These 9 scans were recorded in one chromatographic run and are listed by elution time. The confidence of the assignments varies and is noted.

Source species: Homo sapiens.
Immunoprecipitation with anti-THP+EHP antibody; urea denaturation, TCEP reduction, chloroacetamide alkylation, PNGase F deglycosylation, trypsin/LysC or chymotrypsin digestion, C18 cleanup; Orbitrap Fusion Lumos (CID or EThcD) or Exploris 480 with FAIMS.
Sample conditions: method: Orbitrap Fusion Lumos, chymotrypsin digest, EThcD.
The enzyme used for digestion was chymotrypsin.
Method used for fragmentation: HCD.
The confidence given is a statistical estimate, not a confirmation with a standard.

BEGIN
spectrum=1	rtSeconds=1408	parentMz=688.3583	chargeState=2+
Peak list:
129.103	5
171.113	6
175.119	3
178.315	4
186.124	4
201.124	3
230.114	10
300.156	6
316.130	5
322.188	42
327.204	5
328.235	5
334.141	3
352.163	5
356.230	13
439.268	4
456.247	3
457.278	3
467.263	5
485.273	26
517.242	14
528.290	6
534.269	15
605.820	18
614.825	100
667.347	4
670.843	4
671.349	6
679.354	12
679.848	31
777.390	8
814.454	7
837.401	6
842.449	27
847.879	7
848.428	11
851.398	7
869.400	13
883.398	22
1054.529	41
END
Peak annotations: 322.188 y2 +RF; 534.269 y4 +PD; 777.390 y7 +SGV; 848.428 y8 +A; 171.113 b2 +LG; 528.290 b5 +SNR; 842.449 b9; 1054.529 b11 +PD; 605.820 b12++ +R; 517.242 y4-NH3; 814.454 a9; 679.354 precursor-H2O++; 679.848 precursor-NH3++
Call: LGSNRASGVPDRF
Reliability: 99%
Molecular formula: C58H94N20O19
Error: +1.2 ppm
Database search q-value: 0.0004

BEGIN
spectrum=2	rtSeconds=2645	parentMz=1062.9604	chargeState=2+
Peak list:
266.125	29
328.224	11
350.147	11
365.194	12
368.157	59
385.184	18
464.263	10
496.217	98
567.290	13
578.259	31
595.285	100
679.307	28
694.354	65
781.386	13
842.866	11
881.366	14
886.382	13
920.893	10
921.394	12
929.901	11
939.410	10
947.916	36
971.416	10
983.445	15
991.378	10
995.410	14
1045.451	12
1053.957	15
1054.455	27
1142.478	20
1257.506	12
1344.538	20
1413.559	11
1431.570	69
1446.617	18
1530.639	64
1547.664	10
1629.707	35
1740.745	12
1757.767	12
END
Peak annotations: 578.259 y5; 679.307 y6 +T; 881.366 y8 +SD; 995.410 y9 +N; 1142.478 y10 +F; 1257.506 y11 +D; 1344.538 y12 +S; 1431.570 y13 +S; 1530.639 y14 +V; 1629.707 y15 +V; 1757.767 y16 +Q; 947.916 y17++ +H; 368.157 b3 +TEH; 496.217 b4 +Q; 595.285 b5 +V; 694.354 b6 +V; 781.386 b7 +S; 983.445 b9 +SD; 1446.617 b13; 1547.664 b14 +T; 842.866 b15++ +H; 886.382 b16++ +S; 929.901 b17++ +S; 1413.559 y13-H2O; 1740.745 y16-NH3; 939.410 y17-NH3++; 350.147 b3-H2O; 920.893 b17-H2O++; 971.416 b18-H2O++; 567.290 a5; 1053.957 precursor-H2O++; 1054.455 precursor-NH3++; 266.125 int. HQ; 365.194 int. HQV; 464.263 int. HQVV; 921.394 b17-H2O++ 13C
Call: TEHQVVSSDFNSDTHSSTF
Reliability: 99%
Molecular formula: C89H129N25O36
Error: +1.4 ppm
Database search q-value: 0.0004

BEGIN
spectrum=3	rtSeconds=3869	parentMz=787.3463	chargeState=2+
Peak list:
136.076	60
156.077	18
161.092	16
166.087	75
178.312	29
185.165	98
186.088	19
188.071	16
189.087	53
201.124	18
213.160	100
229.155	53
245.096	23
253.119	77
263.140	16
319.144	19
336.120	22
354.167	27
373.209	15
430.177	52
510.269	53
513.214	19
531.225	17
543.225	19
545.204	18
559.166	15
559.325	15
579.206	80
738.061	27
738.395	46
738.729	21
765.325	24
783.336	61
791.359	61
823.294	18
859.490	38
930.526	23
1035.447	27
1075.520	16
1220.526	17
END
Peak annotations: 166.087 y1 +F; 253.119 y2 +S; 354.167 y3 +T; 783.336 y7; 213.160 b2 +IV; 791.359 b7; 1035.447 b9 +PM(ox); 1220.526 b11 +GQ; 765.325 y7-H2O; 185.165 a2; 161.092 int. TS-CO; 186.088 int. GQ; 189.087 int. TS; 245.096 int. PM(ox); 263.140 int. VY; 336.120 int. YGD; 430.177 int. PM(ox)GQ; 531.225 int. PM(ox)GQT; 136.076 immonium Y
Call: IVYGDQDPM(ox)GQTSF
Reliability: 90%
Molecular formula: C68H100N16O25S
Error: +0.9 ppm
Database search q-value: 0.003

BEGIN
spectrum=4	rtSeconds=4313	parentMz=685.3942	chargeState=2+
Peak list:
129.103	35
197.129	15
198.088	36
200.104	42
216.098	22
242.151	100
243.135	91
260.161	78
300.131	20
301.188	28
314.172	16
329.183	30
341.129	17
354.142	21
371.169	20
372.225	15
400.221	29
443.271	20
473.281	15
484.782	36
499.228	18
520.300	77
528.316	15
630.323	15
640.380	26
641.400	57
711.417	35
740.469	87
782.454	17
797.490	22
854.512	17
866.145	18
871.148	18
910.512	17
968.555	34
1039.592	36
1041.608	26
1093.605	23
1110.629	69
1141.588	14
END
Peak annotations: 260.161 y2 +QL; 630.323 y7; 1041.608 y11; 216.098 b3 +GSA; 329.183 b4 +I; 400.221 b5 +A; 528.316 b6 +K; 641.400 b7 +I; 740.469 b8 +V; 797.490 b9 +G; 854.512 b10 +G; 968.555 b11 +N; 484.782 b11++; 1039.592 b12 +A; 520.300 b12++; 1110.629 b13 +A; 242.151 y2-H2O; 243.135 y2-NH3; 314.172 y3-NH3; 198.088 b3-H2O; 1093.605 b13-NH3; 301.188 a4; 372.225 a5; 200.104 int. AQ; 300.131 int. GGNA
Call: GSAIAKIVGGNAAQL
Reliability: 99%
Molecular formula: C59H104N18O19
Error: +1.0 ppm
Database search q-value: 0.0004

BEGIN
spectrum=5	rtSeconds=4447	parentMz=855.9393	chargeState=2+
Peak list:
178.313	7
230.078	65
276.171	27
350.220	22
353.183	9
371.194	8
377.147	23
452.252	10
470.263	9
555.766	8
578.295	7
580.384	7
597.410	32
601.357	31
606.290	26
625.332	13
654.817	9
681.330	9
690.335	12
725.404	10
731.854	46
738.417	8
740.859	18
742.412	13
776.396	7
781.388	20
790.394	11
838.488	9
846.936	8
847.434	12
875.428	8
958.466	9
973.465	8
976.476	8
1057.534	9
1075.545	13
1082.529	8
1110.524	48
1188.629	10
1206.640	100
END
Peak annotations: 601.357 y6; 738.417 y7 +H; 1206.640 y11; 230.078 b2 +DN; 377.147 b3 +F; 973.465 b8; 1110.524 b9 +H; 555.766 b9++; 654.817 b11++ +PT; 690.335 b12++ +A; 740.859 b13++ +T; 790.394 b14++ +V; 1188.629 y11-H2O; 681.330 b12-H2O++; 731.854 b13-H2O++; 781.388 b14-H2O++; 1082.529 a9; 846.936 precursor-H2O++; 847.434 precursor-NH3++; 276.171 int. FK; 371.194 int. PTAT; 470.263 int. PTATV; 606.290 int. PEELH
Call: DNFKPEELHPTATVL
Reliability: 99%
Molecular formula: C77H119N19O25
Error: +0.9 ppm
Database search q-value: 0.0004

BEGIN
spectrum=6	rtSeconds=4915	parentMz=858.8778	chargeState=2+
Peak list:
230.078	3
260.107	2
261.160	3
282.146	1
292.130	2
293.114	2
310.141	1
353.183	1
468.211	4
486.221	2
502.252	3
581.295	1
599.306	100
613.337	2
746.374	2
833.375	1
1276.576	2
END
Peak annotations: 310.141 y2 +QY; 230.078 b2 +DN; 1276.576 b11; 292.130 y2-H2O; 293.114 y2-NH3
Call: DNLTMEKSDLEMQY
Reliability: 60%

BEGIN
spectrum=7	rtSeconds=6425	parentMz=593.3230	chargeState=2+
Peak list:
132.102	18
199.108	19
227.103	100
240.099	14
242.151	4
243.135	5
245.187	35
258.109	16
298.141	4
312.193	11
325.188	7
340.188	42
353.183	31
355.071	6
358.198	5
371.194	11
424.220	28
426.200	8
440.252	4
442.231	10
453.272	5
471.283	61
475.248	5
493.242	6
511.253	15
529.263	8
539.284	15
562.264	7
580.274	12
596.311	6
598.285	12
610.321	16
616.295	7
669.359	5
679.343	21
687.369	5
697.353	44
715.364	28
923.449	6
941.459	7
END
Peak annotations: 132.102 y1 +L; 245.187 y2 +I; 471.283 y4 +PE; 258.109 b2 +EQ; 371.194 b3 +L; 442.231 b4 +A; 529.263 b5 +S; 616.295 b6 +S; 715.364 b7 +V; 941.459 b9 +PE; 453.272 y4-H2O; 240.099 b2-H2O; 353.183 b3-H2O; 424.220 b4-H2O; 511.253 b5-H2O; 598.285 b6-H2O; 697.353 b7-H2O; 923.449 b9-H2O; 687.369 a7; 199.108 int. PE-CO; 227.103 int. PE; 242.151 int. QL; 243.135 int. EI; 340.188 int. PEI
Call: EQLASSVPEIL
Reliability: 99%
Molecular formula: C52H88N12O19
Error: +2.2 ppm
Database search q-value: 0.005

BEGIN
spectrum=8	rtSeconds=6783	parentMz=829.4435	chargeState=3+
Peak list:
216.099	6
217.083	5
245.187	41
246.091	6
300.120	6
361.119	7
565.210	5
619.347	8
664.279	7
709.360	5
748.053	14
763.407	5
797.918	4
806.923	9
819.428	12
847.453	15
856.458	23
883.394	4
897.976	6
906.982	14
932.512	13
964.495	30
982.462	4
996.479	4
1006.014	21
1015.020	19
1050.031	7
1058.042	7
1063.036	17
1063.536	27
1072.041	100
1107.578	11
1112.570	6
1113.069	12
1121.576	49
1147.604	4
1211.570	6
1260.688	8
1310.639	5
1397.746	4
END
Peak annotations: 245.187 y2 +IL; 619.347 b5; 819.428 b7 +AE; 932.512 b8 +I; 1147.604 b10 +SQ; 1260.688 b11 +I; 1397.746 b12 +H; 763.407 b13++ +Q; 806.923 b14++ +S; 856.458 b15++ +V; 906.982 b16++ +T; 964.495 b17++ +D; 1015.020 b18++ +T; 1072.041 b19++ +N; 1121.576 b20++ +V; 797.918 b14-H2O++; 847.453 b15-H2O++; 897.976 b16-H2O++; 1006.014 b18-H2O++; 1063.036 b19-H2O++; 1063.536 b19-NH3++; 1112.570 b20-H2O++; 1113.069 b20-NH3++; 216.099 int. SQ; 217.083 int. TD
Call: KVLYDAEISQIHQSVTDTNVIL
Reliability: 99%
Molecular formula: C110H180N28O37
Error: +0.9 ppm
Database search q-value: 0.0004

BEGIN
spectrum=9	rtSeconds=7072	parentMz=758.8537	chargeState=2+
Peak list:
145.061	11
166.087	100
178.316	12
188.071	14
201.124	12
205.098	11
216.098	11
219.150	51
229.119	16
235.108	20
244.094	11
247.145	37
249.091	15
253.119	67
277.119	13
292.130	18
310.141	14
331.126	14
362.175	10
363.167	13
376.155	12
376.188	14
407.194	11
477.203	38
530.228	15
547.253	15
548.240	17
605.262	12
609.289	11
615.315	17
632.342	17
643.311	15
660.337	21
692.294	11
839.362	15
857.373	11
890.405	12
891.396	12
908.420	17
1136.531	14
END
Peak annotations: 166.087 y1 +F; 253.119 y2 +S; 310.141 y3 +G; 609.289 y6 +LDA; 857.373 y8 +TM(ox); 247.145 b2 +VF; 376.188 b3 +E; 547.253 b5 +NG; 660.337 b6 +I; 908.420 b8 +TM(ox); 1136.531 b10 +LD; 235.108 y2-H2O; 292.130 y3-H2O; 363.167 y4-H2O; 839.362 y8-H2O; 530.228 b5-NH3; 643.311 b6-NH3; 890.405 b8-H2O; 891.396 b8-NH3; 219.150 a2; 632.342 a6; 145.061 int. GS; 201.124 int. LD-CO; 216.098 int. AGS; 229.119 int. LD; 244.094 int. EN; 249.091 int. TM(ox); 277.119 int. FE; 331.126 int. DAGS; 362.175 int. ITM(ox); 376.155 int. M(ox)LD; 477.203 int. TM(ox)LD
Call: VFENGITM(ox)LDAGSF
Reliability: 99%
Molecular formula: C67H101N15O23S
Error: +0.9 ppm
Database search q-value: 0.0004